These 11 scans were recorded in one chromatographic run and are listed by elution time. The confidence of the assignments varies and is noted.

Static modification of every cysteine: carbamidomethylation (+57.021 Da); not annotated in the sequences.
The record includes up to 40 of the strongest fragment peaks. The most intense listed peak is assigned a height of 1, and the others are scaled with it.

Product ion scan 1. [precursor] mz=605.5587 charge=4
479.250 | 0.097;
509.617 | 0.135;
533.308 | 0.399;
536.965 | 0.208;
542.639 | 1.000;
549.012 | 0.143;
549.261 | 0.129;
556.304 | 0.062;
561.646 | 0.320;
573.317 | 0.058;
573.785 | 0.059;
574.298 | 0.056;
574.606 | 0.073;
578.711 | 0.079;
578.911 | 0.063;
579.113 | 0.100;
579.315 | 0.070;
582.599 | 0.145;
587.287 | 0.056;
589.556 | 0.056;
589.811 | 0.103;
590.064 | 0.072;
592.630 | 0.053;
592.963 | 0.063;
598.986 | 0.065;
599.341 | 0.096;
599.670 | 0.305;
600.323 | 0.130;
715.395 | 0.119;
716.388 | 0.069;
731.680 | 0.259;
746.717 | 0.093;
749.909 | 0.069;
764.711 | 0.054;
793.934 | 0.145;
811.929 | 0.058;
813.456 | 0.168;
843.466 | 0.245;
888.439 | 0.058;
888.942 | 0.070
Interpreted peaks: 479.250 -> y13³⁺, 589.556 -> prec-CH4SO⁴⁺, 589.811 -> prec-CH4SO⁴⁺ isotope, 590.064 -> prec-CH4SO⁴⁺ 2nd isotope, 592.630 -> y17³⁺, 592.963 -> y17³⁺ isotope, 746.717 -> b22³⁺, 888.439 -> y17²⁺, 888.942 -> y17²⁺ isotope
First choice: KPAM[+15.9949]VTPGADCKNKAGPAKVAEY, low, 60%

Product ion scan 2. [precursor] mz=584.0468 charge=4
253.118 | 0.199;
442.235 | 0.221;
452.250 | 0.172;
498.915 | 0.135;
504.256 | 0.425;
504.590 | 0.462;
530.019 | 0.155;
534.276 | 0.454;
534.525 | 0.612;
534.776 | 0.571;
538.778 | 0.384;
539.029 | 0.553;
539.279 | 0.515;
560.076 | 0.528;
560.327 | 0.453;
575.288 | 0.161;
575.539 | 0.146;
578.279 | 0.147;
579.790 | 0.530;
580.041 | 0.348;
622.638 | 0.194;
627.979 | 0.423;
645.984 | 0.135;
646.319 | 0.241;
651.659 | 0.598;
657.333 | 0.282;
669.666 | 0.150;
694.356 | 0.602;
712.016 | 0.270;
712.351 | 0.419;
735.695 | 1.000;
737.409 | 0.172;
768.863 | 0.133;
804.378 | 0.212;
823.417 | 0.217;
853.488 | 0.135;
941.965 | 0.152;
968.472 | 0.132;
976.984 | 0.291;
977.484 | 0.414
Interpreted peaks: 253.118 -> y2, 442.235 -> b12³⁺, 452.250 -> y4, 504.256 -> b14³⁺, 504.590 -> b14³⁺ isotope, 579.790 -> prec-NH3⁴⁺, 580.041 -> prec-NH3⁴⁺ isotope, 627.979 -> b17³⁺, 651.659 -> b18³⁺, 694.356 -> b19³⁺, 712.016 -> y19³⁺, 712.351 -> y19³⁺ isotope, 735.695 -> y20³⁺, 823.417 -> y7, 968.472 -> b18-NH3²⁺, 976.984 -> b18²⁺, 977.484 -> b18²⁺ isotope
First choice: KAQAAVACRRPDADLEEAKAY, fairly high, 90%

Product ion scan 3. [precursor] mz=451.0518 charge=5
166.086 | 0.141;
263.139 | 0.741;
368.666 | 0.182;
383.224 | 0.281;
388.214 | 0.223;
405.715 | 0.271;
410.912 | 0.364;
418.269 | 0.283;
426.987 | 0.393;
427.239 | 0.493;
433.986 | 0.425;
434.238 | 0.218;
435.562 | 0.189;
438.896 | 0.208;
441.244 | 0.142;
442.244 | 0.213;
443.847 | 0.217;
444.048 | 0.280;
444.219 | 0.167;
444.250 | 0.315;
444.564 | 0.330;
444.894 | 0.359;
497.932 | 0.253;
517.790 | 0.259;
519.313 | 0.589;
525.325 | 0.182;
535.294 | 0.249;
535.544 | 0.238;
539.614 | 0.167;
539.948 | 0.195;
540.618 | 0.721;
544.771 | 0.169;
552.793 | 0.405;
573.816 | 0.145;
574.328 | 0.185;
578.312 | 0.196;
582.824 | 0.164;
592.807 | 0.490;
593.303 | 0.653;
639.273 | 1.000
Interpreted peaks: 383.224 -> y10³⁺, 388.214 -> b7²⁺, 418.269 -> y4, 434.238 -> int. FKAS, 497.932 -> b13³⁺, 517.790 -> y9²⁺, 519.313 -> y5, 540.618 -> b14³⁺, 552.793 -> b10²⁺, 574.328 -> y10²⁺, 578.312 -> b15³⁺
First choice: RNFKASAVTELHHQLTASKL, fairly high, 90%

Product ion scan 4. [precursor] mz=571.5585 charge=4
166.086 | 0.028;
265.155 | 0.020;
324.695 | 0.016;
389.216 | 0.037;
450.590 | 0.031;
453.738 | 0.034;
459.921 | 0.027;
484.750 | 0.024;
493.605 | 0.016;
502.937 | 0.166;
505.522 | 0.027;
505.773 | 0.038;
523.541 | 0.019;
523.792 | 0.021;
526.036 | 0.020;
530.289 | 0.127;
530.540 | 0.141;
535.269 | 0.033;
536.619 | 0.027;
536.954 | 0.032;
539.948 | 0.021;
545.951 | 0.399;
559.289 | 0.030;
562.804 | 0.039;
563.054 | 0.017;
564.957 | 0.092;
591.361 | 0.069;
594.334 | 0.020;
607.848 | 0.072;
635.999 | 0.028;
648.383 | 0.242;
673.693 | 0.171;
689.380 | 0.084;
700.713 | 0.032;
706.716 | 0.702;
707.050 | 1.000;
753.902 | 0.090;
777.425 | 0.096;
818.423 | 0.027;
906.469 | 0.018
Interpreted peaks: 166.086 -> y1, 265.155 -> y2, 324.695 -> y6²⁺, 389.216 -> y7²⁺, 453.738 -> y8²⁺, 459.921 -> b12³⁺, 502.937 -> b13³⁺, 535.269 -> y9²⁺, 545.951 -> b14³⁺, 564.957 -> b15³⁺, 591.361 -> y5, 607.848 -> b11²⁺, 635.999 -> b17³⁺, 648.383 -> y6, 673.693 -> b18³⁺, 689.380 -> b12²⁺, 706.716 -> b19³⁺, 707.050 -> b19³⁺ isotope, 753.902 -> b13²⁺, 777.425 -> y7, 818.423 -> b14²⁺, 906.469 -> y8
First choice: ASSKKQPKYPVYEEGGRIVF, fairly high, 90%

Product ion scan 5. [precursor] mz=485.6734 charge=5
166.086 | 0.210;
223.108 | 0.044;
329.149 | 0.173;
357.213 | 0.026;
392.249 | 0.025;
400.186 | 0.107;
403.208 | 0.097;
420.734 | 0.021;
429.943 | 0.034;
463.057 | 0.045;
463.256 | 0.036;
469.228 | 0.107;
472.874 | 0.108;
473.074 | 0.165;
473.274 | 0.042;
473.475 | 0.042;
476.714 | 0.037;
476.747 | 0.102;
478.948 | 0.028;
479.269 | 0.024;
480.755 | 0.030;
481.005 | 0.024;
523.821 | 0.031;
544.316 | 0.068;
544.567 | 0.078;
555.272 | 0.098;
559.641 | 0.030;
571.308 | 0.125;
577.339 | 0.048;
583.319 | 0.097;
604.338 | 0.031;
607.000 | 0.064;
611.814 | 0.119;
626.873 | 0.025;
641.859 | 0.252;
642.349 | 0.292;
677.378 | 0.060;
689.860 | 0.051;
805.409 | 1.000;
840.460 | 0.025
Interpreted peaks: 223.108 -> a2, 472.874 -> prec-CH4SO⁵⁺, 473.074 -> prec-CH4SO⁵⁺ isotope, 473.274 -> prec-CH4SO⁵⁺ 2nd isotope, 473.475 -> prec-CH4SO⁵⁺ 3rd isotope, 523.821 -> b10²⁺, 555.272 -> y10²⁺, 559.641 -> y16³⁺, 583.319 -> y17³⁺, 607.000 -> y18³⁺, 611.814 -> y11²⁺, 689.860 -> y13²⁺
First choice: SYKKVAAAVKGVLSAM[+15.9949]GRRSSEL, fairly high, 90%

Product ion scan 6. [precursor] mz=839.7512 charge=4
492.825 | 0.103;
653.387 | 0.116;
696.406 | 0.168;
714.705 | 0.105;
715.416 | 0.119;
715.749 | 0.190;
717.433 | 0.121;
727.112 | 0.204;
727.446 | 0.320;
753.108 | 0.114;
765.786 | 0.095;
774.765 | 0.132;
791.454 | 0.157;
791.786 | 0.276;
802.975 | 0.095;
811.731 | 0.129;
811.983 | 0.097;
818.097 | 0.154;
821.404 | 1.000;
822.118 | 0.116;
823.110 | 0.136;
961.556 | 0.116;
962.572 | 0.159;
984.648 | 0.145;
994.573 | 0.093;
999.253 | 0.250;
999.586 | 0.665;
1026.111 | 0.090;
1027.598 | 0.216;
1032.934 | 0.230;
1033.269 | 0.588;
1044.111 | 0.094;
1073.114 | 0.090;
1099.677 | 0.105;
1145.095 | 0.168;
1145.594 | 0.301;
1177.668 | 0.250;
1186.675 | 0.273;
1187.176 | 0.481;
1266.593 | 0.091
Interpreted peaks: 492.825 -> y9²⁺, 653.387 -> b11²⁺, 696.406 -> b19³⁺, 715.416 -> b20³⁺, 715.749 -> b20³⁺ isotope, 717.433 -> b12²⁺, 727.112 -> y21³⁺, 727.446 -> y21³⁺ isotope, 753.108 -> b21³⁺, 791.454 -> b22³⁺, 791.786 -> b22³⁺ isotope, 802.975 -> b14²⁺, 961.556 -> b27³⁺, 984.648 -> y9, 994.573 -> b18²⁺, 999.253 -> b28³⁺, 999.586 -> b28³⁺ isotope, 1026.111 -> y20²⁺, 1032.934 -> b29³⁺, 1033.269 -> b29³⁺ isotope, 1044.111 -> b19²⁺, 1099.677 -> y10, 1177.668 -> b10, 1186.675 -> b22²⁺, 1187.176 -> b22²⁺ isotope
First choice: VIHIERVSKDKKNGAVVNVGIDPSKVVITKL, fairly high, 90%

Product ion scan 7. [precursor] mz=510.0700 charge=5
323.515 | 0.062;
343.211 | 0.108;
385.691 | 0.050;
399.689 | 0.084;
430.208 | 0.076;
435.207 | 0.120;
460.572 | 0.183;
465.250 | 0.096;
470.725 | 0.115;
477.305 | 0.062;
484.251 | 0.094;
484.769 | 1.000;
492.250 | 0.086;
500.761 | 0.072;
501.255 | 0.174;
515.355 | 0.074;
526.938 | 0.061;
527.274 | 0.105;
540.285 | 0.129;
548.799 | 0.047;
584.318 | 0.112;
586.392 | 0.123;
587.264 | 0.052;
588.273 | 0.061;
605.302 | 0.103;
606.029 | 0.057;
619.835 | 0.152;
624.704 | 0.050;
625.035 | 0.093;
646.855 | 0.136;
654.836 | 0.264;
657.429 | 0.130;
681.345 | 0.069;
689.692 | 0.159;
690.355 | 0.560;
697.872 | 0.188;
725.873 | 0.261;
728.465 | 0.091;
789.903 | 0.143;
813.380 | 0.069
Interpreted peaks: 323.515 -> y8³⁺, 343.211 -> y5²⁺, 460.572 -> b12³⁺, 484.251 -> b13³⁺, 484.769 -> y8²⁺, 526.938 -> b14³⁺, 527.274 -> b14³⁺ isotope, 540.285 -> y9-NH3²⁺, 548.799 -> y9²⁺, 584.318 -> y10²⁺, 605.302 -> b10²⁺, 619.835 -> y11²⁺, 654.836 -> b11²⁺, 681.345 -> b12-H2O²⁺, 689.692 -> y18³⁺, 690.355 -> b12²⁺, 725.873 -> b13²⁺, 789.903 -> b14²⁺
First choice: RHSVDELRDTVAAQPADLHIRF, fairly high, 90%

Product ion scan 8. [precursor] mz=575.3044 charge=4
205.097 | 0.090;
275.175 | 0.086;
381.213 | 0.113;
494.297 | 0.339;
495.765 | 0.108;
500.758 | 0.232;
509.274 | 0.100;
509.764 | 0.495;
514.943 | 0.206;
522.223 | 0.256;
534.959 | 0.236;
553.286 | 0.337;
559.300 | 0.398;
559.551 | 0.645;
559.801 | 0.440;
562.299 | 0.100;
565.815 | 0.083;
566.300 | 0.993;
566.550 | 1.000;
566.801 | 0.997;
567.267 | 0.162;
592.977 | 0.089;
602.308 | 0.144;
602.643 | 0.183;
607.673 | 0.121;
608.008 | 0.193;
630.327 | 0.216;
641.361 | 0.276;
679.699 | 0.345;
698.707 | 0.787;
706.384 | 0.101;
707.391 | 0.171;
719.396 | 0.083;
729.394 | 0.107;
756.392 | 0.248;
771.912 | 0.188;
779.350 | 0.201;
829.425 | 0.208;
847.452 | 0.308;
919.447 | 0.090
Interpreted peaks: 381.213 -> y3, 494.297 -> y4, 514.943 -> b14³⁺, 553.286 -> b15³⁺, 602.308 -> b16³⁺, 602.643 -> b16³⁺ isotope, 641.361 -> y5, 706.384 -> b19³⁺, 707.391 -> b13²⁺, 756.392 -> y6, 771.912 -> b14²⁺, 829.425 -> b15²⁺
First choice: [+42.0106]-ASYKPKSVKDVPAEDFIKAY, fairly high, 85%

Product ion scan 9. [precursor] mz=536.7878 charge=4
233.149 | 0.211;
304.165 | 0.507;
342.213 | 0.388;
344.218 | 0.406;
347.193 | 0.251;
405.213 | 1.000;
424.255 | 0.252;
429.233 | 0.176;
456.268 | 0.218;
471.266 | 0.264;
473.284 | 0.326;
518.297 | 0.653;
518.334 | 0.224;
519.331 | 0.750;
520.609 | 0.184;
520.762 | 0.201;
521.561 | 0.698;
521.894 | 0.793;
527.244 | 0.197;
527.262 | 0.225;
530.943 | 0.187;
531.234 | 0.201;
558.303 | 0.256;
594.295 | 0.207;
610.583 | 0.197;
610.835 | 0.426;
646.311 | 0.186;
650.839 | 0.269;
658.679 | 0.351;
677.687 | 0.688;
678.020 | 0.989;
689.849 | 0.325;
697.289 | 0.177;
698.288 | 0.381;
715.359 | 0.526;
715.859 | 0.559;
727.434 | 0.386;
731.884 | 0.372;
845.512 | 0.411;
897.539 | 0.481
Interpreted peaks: 520.762 -> y8²⁺, 594.295 -> y9²⁺, 650.839 -> y10²⁺, 658.679 -> y15³⁺, 677.687 -> y16³⁺, 678.020 -> y16³⁺ isotope, 715.359 -> y11²⁺, 715.859 -> y11²⁺ isotope
First choice: IGQRFIEIFPAQKRDYY, fairly high, 90%

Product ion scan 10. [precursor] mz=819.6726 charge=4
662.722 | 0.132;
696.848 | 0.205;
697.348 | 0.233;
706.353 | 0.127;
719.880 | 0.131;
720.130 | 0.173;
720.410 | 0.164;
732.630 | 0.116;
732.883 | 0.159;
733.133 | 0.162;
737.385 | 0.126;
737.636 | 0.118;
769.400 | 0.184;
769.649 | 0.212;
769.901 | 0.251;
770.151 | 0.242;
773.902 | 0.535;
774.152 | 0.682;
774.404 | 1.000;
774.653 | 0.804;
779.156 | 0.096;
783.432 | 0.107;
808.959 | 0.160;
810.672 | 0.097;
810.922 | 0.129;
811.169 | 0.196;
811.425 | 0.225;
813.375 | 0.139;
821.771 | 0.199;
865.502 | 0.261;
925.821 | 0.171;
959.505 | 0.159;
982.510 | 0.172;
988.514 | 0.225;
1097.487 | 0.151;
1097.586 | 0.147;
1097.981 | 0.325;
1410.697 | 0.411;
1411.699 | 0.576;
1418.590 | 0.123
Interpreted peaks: 662.722 -> b21³⁺, 783.432 -> b25³⁺, 808.959 -> b17²⁺, 813.375 -> y7, 821.771 -> b26³⁺, 865.502 -> b18²⁺, 925.821 -> b29³⁺, 959.505 -> b30³⁺, 988.514 -> b31³⁺, 1418.590 -> y14
First choice: KVGAPARVGAVAPEDVVIKAGGTGM[+15.9949]DPSQTSFF, fairly high, 90%

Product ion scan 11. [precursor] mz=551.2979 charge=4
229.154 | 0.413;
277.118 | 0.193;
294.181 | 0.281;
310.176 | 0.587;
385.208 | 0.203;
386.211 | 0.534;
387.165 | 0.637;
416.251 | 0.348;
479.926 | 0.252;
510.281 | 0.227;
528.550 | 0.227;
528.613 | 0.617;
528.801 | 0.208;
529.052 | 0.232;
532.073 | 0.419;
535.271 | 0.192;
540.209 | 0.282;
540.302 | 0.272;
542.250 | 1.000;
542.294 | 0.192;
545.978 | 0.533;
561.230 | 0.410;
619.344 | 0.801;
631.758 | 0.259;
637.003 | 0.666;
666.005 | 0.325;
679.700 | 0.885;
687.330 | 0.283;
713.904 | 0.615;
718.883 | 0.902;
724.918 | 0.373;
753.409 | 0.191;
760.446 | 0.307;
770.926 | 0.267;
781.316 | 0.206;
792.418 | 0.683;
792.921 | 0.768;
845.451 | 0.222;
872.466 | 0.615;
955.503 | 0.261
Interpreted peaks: 294.181 -> y2, 310.176 -> y5²⁺, 385.208 -> int. ALAE, 528.613 -> b14³⁺, 619.344 -> y5, 637.003 -> b17³⁺, 679.700 -> b18³⁺, 718.883 -> b13²⁺, 792.418 -> b14²⁺, 792.921 -> b14²⁺ isotope
First choice: NRSLPRAQALAEEFPEVKF, low, 60%

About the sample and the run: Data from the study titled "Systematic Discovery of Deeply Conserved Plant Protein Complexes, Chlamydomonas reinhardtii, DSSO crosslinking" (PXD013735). The sample was obtained from Chlamydomonas reinhardtii. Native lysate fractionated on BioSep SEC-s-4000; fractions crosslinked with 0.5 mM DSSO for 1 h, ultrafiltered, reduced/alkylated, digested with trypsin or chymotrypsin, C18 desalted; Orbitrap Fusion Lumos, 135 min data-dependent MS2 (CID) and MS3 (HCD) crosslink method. The sample: run type: fraction series; strain: UTEX 90; material: whole-cell native extract; treatment: DSSO crosslinking (0.5 mM, 1 hour); extract: size exclusion chromatography fraction of native extract; fraction: SEC fraction 15. The proteins underwent chymotrypsin digestion. Setup: Orbitrap Fusion Lumos, CID.